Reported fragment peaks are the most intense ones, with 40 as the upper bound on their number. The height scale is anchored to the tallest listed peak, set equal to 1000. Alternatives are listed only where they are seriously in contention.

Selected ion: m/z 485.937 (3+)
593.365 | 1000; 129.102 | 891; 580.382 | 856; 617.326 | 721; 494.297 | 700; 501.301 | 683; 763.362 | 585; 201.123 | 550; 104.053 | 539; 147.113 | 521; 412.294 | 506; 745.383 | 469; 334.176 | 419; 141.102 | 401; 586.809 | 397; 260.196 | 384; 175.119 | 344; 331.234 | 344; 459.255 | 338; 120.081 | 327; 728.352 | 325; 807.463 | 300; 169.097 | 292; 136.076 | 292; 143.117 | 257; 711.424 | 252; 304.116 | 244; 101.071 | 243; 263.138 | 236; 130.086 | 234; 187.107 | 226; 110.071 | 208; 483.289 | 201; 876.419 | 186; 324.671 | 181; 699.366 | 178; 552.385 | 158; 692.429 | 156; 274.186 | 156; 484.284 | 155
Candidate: KGLIPAMQDEVVR
P(correct): 98%
PTMs: none | Formula: C63H110N18O19S | Cleavages seen: 6 of 12 | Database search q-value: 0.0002 | Source protein: EF-hand domain-containing protein (pdam_00003990, A0A3M6TE70)
Explained peaks: 580.382 = b6, 617.326 = y5, 104.053 = immonium M, 412.294 = b4, 745.383 = y6, 141.102 = b3-H2O++, 175.119 = y1, 728.352 = y6-NH3, 169.097 = b2-NH3, 711.424 = b7, 101.071 = immonium Q, 876.419 = y7, 552.385 = a6, 274.186 = y2, 484.284 = y4-H2O

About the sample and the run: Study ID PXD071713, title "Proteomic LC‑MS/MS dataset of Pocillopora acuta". The sample originates from Pocillopora acuta. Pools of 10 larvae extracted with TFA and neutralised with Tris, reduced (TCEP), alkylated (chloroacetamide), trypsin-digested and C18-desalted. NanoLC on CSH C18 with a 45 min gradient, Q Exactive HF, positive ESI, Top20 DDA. Recorded for this sample: material: whole larvae (pool of 10); time: stage 4 settler. For digestion, trypsin was used. Acquisition: HCD on Q Exactive HF.